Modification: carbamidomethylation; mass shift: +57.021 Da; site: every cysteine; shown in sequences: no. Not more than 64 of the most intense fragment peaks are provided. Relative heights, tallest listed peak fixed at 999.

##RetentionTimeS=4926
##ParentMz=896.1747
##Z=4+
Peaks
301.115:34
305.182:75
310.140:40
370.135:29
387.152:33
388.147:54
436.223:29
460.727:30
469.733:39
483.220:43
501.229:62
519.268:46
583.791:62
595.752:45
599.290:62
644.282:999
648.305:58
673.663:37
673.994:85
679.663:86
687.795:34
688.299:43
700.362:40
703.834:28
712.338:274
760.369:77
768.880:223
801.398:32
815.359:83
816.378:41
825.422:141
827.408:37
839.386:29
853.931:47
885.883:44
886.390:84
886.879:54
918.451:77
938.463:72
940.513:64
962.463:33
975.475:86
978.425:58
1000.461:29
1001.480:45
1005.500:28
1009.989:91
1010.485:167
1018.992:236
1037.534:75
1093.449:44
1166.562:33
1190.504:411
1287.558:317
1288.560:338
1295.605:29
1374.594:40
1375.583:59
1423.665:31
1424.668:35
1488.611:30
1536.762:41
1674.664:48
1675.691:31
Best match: EKKDIDHETVVEEQIIGENSPPDYSEYMTGK at M+1 (90%)
PTMs: none
Elemental formula: C154H238N38O58S
Calculated monoisotopic mass: 3579.6563 Da
Intensity explained: 50%
Backbone bonds with an ion: 10 of 30
Species: Homo sapiens
Measured neutral mass: 3580.670 Da (M+1 peak)
Residues the ladder does not order: E1-E18, S25-E26, T29-K31
Ion assignments:
644.28  y11^2+
1190.50  y10
1288.56  y11 isotope
1287.56  y11
886.39  y16-NH3^2+ isotope
815.36  y7
305.18  y3
599.29  y5
978.43  y8
388.15  GENS internal
595.75  y10^2+
1093.45  y9
885.88  y16-NH3^2+
688.30  y12^2+ isotope
1374.59  y12
310.14  PPD internal
301.12  GEN internal
687.80  y12^2+
387.15  EEQ internal
1488.61  y13
436.22  y4
703.83  b12-NH3^2+

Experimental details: Derived from Homo sapiens. The sample: strain: U2OS; extract: His10-SUMO-2 conjugate purification (denaturing). Fragmentation type: HCD.